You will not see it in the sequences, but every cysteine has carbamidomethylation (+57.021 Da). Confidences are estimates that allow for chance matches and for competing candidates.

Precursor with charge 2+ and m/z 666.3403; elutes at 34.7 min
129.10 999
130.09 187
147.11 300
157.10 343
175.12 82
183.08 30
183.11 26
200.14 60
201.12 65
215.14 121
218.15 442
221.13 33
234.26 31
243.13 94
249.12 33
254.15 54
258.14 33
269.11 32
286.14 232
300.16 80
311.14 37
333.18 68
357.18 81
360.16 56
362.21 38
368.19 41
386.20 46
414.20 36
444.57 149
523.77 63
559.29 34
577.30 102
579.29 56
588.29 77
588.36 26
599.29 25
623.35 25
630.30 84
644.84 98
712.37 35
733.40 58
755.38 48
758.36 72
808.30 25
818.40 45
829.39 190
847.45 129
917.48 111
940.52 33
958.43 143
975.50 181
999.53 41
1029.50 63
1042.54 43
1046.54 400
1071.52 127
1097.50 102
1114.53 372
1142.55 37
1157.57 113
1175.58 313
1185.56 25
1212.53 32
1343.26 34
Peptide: (carb)-IEAQNRPFDAK
Match probability: 99%
Competing matches: none
PTMs: carbamylation on the N-terminus
Explained intensity: 69%
Backbone bonds with an ion: 9 of 10
Source protein: Myosin-2 (MYH2, Q9UKX2)
Protein positions: 25-35
Observed mass: 1330.666 Da
Order not fixed by the main ion series: P7-F8
Ion assignments: a1+ 129.10, y1-NH3+ 130.09, y1+ 147.11, b1+ 157.10, y2-H2O+ 200.14, y2-NH3+ 201.12, y2+ 218.15, a2+ 258.14, b2+ 286.14, y3+ 333.18, b3+ 357.18, int(PFD) 360.16, y9++ 523.77, y5-H2O+ 559.29, y5+ 577.30, y10-H2O++ 579.29, y10++ 588.29, y6+ 733.40, b6+ 755.38, y7+ 847.45, y8+ 975.50, y9+ 1046.54, b9-NH3+ 1097.50, b9+ 1114.53, y10-H2O+ 1157.57, y10+ 1175.58, b10+ 1185.56

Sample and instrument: Sample source (organism): Homo sapiens. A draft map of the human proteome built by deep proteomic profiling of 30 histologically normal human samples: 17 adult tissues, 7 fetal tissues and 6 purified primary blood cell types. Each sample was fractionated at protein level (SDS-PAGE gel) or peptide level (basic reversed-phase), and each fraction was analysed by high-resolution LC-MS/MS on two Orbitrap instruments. The sample: clinical group: histologically normal; time: adult; material: esophagus; extract: basic reversed-phase peptide fractionation; method: basic reversed-phase fractionation, LTQ Orbitrap Elite; fraction: 19. Digestion protease: trypsin. Fragmentation mode: HCD.